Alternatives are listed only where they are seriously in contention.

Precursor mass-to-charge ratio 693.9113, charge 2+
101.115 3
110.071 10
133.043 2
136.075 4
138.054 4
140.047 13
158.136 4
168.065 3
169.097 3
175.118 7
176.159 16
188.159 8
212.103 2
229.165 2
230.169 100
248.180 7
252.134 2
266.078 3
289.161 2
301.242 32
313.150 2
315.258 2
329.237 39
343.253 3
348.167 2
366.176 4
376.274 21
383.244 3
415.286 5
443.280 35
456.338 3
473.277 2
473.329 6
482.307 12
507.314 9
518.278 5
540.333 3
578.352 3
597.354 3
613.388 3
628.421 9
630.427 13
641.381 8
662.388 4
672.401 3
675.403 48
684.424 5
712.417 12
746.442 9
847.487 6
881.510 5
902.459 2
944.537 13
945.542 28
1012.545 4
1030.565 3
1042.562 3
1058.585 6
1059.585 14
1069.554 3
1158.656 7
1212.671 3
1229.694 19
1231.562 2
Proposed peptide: (tmt)-VNPTAPAMK(tmt)
Confidence: 99%
Other candidates: none
PTMs: a TMT 6/10/11-plex tag on the N-terminus and a TMT 6/10/11-plex tag on K9 | Chemical formula: C56[13C]8H109N13[15N]2O16S | Share of listed intensity explained: 58% | Cleavages seen: 8 of 8 | Protein match: Myotubularin phosphatase domain-containing protein (NEMVEDRAFT_v1g189208, A7SFD9) | Organism: Nematostella vectensis | Observed mass: 1385.808 Da
What each peak is:
m/z 230.169: intact tag
m/z 301.242: a1
m/z 313.150: int. NPT
m/z 329.237: b1
m/z 376.274: y1
m/z 415.286: a2
m/z 443.280: b2
m/z 507.314: y2
m/z 540.333: b3
m/z 578.352: y3
m/z 613.388: a4
m/z 641.381: b4
m/z 675.403: y4
m/z 684.424: a5
m/z 712.417: b5
m/z 746.442: y5
m/z 847.487: y6
m/z 944.537: y7
m/z 1058.585: y8

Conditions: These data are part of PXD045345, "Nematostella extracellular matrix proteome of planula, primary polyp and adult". The sample was taken from Nematostella vectensis. The sample: material: decellularized mesoglea (extracellular matrix). Digestion enzyme: trypsin. Measurements were performed with Q Exactive as the instrument.